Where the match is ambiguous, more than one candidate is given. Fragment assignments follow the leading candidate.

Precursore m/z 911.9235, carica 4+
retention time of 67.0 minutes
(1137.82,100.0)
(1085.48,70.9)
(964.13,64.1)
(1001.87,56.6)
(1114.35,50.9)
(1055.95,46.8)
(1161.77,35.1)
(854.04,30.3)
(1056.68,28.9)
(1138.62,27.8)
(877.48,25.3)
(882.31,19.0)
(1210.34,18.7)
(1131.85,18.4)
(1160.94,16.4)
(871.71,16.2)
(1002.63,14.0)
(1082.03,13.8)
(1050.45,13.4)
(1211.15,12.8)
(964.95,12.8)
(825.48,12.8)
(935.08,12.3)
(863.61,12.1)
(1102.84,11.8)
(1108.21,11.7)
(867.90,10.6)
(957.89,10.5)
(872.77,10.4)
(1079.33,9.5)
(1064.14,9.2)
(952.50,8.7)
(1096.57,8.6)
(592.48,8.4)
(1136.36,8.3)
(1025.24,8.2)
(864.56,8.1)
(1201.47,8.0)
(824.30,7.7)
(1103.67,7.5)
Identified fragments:
1137.82 y31 3+
964.13 y26 3+
1001.87 y27 3+
1055.95 y28 3+
871.71 y16 2+
952.50 b17 2+
592.48 y6
1136.36 y20 2+
Match: YAASSYLSLTDSDWKSKGSYSC[Carbamidomethyl]EVTHEGSTVTK
Match probability: 90%
Other possibilities: none
PTMs: carbamidomethylation on C22 | Molecular formula: C157H238N40O58S | Theoretical neutral mass: 3643.6624 Da | Backbone bonds with an ion: 7 of 32 | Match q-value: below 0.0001 | Residues whose order the peaks leave open: Y1-A2, A3-S5, S8-D13, W14-K17, G18-E27, G28-K33

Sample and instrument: The sample is from Bos taurus. Sample conditions: material: follicular fluid extracellular vesicles; setting: small antral follicles 3-6 mm; extract: SDS-PAGE 10 bands, in-gel trypsin digest. The protease used was trypsin. Which instrument? LTQ Orbitrap Velos. Fragments were measured at unit resolution, so match them within 0.5 m/z.